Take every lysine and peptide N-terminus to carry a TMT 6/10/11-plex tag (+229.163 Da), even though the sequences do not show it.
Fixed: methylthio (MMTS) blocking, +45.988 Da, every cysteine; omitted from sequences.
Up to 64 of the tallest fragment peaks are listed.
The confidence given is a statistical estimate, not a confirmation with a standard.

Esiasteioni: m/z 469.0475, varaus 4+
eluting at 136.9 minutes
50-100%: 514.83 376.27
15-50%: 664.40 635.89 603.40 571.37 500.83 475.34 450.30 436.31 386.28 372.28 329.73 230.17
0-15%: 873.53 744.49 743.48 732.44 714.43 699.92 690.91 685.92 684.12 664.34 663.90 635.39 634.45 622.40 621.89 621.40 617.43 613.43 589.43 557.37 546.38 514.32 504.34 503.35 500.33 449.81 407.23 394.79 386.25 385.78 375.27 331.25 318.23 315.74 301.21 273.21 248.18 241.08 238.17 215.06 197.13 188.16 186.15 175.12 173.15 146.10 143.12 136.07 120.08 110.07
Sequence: AKLQELEGAVK (99%)
Theoretical neutral mass: 1872.1653 Da | Matched intensity: 74% | Cleavages seen: 10 of 10 | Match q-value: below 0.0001 | Measured neutral mass: 1872.161 Da | Residues whose order the peaks leave open: none
Labelled peaks: 230.17: cleaved tag | 238.17: y2^2 | 273.21: a1 | 301.21: b1 | 329.73: b2^2 | 376.27: y1 | 386.28: b3^2 | 450.30: b4^2 | 475.34: y2 | 514.83: b5^2 | 546.38: y3 | 571.37: b6^2 | 603.40: y4 | 635.89: b7^2 | 664.40: b8^2 | 690.91: b9-18^2 | 699.92: b9^2 | 714.43: y5-18 | 732.44: y5

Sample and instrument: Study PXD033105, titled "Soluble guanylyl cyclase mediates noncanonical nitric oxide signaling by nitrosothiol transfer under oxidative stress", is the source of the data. The study's record names Mus musculus and Rattus norvegicus. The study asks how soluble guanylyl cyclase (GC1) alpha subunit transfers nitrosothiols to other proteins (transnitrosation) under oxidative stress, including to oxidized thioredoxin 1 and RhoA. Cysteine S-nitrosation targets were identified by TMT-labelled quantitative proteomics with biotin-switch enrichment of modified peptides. The proteins had been digested by trypsin. Acquisition instrument: Q Exactive HF.